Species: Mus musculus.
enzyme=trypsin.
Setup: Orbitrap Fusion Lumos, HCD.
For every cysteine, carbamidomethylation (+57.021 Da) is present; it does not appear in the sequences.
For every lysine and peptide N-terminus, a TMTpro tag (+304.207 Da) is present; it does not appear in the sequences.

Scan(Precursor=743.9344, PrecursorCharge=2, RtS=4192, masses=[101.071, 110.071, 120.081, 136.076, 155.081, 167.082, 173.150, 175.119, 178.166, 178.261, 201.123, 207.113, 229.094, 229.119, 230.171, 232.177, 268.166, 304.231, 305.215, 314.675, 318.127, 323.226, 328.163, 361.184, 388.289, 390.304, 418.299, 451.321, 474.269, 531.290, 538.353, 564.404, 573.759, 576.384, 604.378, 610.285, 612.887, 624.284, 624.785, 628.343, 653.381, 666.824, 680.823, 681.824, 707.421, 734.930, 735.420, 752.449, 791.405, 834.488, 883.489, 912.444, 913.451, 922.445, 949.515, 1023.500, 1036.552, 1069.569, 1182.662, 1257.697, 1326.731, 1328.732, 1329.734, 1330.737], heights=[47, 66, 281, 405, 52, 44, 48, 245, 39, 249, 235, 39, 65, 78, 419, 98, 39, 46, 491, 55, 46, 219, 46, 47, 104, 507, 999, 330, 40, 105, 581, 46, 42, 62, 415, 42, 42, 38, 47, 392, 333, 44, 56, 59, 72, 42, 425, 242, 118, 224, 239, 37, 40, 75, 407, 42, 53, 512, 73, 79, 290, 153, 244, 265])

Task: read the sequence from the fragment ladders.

Precursor m/z 743.9344, charge 2+, neutral mass 1485.854 Da.

Start at 19.018 (water plus a proton) and follow the y series from the C-terminus:
y1 451.321: +432.303 = K(+304.21)
y2 538.353: +87.032 = S
y3 653.381: +115.028 = D
y4 752.449: +99.068 = V
y5 883.489: +131.040 = M
y6 1069.569: +186.080 = W
Going from the last y ion to the whole peptide (MH+): 417.29 = L/I with the terminal +304.21

b series from the N-terminal end, starting value H+ (1.007):
b1 418.299: +417.292 = L/I with the terminal +304.21
b2 604.378: +186.079 = W
b3 735.420: +131.042 = M
b4 834.488: +99.068 = V
b5 949.515: +115.027 = D
b6 1036.552: +87.037 = S
From the final b ion to the whole peptide (MH+ minus water): 432.30 = K(+304.21)

The peptide IWMVDSK is the match, with a theoretical mass of 1485.851 Da. Caveat: nothing in these steps tells L from I.

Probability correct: 0.99
Peak labels:
305.215	whole tag
318.127	internal WM
390.304	a1
418.299	b1
451.321	y1
538.353	y2
576.384	a2
604.378	b2
653.381	y3
707.421	a3
734.930	p-H2O 2+
735.420	b3
752.449	y4
834.488	b4
883.489	y5
949.515	b5
1036.552	b6
1069.569	y6